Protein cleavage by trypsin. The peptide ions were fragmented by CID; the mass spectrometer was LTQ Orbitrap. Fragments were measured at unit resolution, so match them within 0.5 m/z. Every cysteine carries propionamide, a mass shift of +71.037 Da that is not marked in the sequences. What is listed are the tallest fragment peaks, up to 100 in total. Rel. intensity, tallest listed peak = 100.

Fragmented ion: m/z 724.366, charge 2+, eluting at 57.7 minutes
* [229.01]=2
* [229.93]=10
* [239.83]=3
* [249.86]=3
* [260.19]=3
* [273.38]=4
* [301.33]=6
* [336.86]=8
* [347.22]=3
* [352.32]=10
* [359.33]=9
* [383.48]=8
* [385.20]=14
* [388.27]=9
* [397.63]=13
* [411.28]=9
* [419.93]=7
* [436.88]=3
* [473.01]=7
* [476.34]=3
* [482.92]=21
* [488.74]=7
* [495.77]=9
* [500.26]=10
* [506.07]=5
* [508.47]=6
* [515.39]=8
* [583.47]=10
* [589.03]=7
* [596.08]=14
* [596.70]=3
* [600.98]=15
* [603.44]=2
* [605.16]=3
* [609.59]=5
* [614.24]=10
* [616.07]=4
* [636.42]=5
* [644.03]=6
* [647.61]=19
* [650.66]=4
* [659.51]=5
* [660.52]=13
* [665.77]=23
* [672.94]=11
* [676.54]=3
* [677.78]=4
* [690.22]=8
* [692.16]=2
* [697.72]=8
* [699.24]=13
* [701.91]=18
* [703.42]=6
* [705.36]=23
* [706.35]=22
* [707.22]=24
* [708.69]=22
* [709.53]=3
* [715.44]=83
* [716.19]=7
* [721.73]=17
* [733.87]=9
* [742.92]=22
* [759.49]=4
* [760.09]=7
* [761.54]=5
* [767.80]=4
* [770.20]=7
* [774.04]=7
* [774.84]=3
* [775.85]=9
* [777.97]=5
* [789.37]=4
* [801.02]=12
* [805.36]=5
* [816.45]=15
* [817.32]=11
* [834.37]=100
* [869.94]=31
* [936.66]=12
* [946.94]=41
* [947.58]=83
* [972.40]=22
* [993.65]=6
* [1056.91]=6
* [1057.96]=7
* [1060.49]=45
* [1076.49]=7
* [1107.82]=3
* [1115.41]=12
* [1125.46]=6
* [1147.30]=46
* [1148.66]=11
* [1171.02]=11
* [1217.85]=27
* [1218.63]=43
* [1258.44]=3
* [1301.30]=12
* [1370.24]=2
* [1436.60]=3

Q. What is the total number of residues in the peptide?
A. Its length is 13 residues.

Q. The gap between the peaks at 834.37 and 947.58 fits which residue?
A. Spacing 113.21 -> leucine or isoleucine (L/I), residue mass 113.08.

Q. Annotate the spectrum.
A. 260.19 = y2, 476.34 = y4, 705.36 = y6, 834.37 = y7, 947.58 = y8, 1060.49 = y9, 1218.63 = y11, 388.27 = b4, 614.24 = b6, 972.40 = b9, 600.98 = y11-H2O++, 715.44 = p-H2O++

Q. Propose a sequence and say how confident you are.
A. TQASILENDDTLK
Confidence in the match: 99%

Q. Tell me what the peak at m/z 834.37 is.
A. m/z 834.37, ion y7, the last 7 residues (ENDDTLK), charge 1+.

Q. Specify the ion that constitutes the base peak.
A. The m/z 834.37 peak is y7, meaning the last 7 residues (ENDDTLK), charge 1+.

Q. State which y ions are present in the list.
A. y2, y4, y6, y7, y8, y9 and y11.

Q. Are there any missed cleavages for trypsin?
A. None.